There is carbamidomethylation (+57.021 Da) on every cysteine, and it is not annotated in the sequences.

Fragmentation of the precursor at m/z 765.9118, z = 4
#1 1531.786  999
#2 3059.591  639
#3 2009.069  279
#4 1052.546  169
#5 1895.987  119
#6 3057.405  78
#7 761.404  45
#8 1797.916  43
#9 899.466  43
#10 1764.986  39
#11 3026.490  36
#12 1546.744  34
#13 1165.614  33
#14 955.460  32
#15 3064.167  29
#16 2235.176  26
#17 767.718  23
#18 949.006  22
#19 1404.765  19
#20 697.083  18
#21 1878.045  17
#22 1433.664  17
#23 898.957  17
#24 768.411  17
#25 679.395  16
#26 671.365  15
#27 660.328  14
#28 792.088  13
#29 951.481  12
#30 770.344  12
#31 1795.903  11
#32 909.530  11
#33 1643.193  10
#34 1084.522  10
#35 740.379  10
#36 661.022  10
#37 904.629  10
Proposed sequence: HAEFLAQDDGVIHLLHVLPGSASLS(fo)LHR (very weak); alternatively HAEFLAQDDGVIHLLHVLPGSAS(fo)LSLHR (very weak); alternatively HAEFLAQDDGVIHLLHVLPGS(fo)ASLSLHR (very weak)
Too few site-determining ions to place the modification firmly.
Measured neutral mass: 3059.618 Da
Ions assigned, taking the likeliest candidate:
761.40: p-18(4+)
898.96: b16(2+)
1052.55: y10
1165.61: y11
1433.66: b13
1546.74: b14
1764.99: y16
1878.05: y17
1895.99: b17
2009.07: b18

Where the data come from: The sample was obtained from Escherichia coli. The sample: material: affinity-purified GFP-mCherry reporter protein; extract: trypsin and chymotrypsin digest. Digestion of the proteins employed trypsin. MS instrument: timsTOF Pro.